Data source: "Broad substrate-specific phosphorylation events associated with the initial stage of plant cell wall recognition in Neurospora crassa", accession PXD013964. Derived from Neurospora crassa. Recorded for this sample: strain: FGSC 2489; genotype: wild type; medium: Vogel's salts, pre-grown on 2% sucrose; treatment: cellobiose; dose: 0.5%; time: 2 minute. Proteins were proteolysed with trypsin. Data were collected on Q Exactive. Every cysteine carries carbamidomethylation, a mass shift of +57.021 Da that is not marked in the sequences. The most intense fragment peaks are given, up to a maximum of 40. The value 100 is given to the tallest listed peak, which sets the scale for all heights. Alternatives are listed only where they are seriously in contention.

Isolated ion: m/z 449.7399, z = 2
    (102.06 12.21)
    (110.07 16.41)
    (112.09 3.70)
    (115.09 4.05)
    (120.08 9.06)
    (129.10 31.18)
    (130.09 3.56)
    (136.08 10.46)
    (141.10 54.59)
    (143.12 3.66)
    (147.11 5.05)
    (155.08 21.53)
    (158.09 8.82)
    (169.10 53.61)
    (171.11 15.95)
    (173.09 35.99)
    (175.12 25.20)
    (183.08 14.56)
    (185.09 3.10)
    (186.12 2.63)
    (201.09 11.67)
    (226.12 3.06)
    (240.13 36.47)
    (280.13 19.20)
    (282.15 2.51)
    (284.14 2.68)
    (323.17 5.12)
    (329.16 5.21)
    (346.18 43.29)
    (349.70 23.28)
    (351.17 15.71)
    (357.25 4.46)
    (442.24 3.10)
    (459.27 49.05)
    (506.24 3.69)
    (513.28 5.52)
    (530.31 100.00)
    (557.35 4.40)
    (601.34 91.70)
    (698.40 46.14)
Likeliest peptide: EAPAALGNR [high]
Chemical formula: C37H63N13O13
Calculated mass: 897.4668 Da
Matched intensity: 84%
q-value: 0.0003
Protein match: dihydrolipoyllysine-residue succinyltransferase (NCU02438, Q7S3Y3)
Species: Neurospora crassa
Precursor neutral mass: 897.465 Da
Residues the ladder does not order: E1-A2, G7-N8
Fragment matches: [(175.12, "y1"), (346.18, "y3"), (459.27, "y4"), (530.31, "y5"), (601.34, "y6"), (698.40, "y7"), (349.70, "y7++"), (201.09, "b2"), (158.09, "y1-NH3"), (329.16, "y3-NH3"), (442.24, "y4-NH3"), (513.28, "y5-NH3"), (183.08, "b2-H2O"), (280.13, "b3-H2O"), (351.17, "b4-H2O"), (102.06, "a1"), (173.09, "a2"), (141.10, "int. AP-CO"), (143.12, "int. LG-CO"), (169.10, "int. AP"), (171.11, "int. LG"), (240.13, "int. APA"), (112.09, "immonium R-NH3")]